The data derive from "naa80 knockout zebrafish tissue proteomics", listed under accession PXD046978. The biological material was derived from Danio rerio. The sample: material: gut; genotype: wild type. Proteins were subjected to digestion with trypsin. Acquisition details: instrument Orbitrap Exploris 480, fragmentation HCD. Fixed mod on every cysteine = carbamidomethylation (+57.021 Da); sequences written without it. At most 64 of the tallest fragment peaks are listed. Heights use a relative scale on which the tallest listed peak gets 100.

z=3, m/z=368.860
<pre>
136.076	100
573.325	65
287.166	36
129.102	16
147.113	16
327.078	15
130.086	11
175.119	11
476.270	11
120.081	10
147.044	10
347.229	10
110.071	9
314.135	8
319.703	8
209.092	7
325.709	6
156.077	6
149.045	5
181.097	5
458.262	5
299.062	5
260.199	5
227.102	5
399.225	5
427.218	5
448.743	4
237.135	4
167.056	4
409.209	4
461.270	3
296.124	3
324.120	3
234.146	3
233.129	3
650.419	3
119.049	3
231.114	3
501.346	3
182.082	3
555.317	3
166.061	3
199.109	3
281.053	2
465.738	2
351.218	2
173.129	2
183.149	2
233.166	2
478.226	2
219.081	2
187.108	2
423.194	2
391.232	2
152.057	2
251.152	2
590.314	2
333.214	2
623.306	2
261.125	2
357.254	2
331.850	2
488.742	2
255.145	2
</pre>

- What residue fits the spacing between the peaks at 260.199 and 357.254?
  A difference of 97.055 is observed; it matches proline (P), residue mass 97.053.

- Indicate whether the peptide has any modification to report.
  Yes. To be listed: cyclisation to pyroglutamate on the N-terminus.

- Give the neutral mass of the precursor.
  Using (m/z − 1.00728) × 3, the mass is 1103.558 Da.

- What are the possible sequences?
  - (pyro)-QPDMHRPIK 0.99

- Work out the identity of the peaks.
  110.071 (H immonium) | 129.102 (y1-H2O) | 130.086 (y1-NH3) | 147.113 (y1) | 181.097 (a2) | 209.092 (b2) | 260.199 (y2) | 296.124 (a3) | 324.120 (b3) | 325.709 (y5++) | 331.850 (y8+++) | 357.254 (y3) | 391.232 (y6++) | 423.194 (b7++) | 448.743 (y7++) | 650.419 (y5)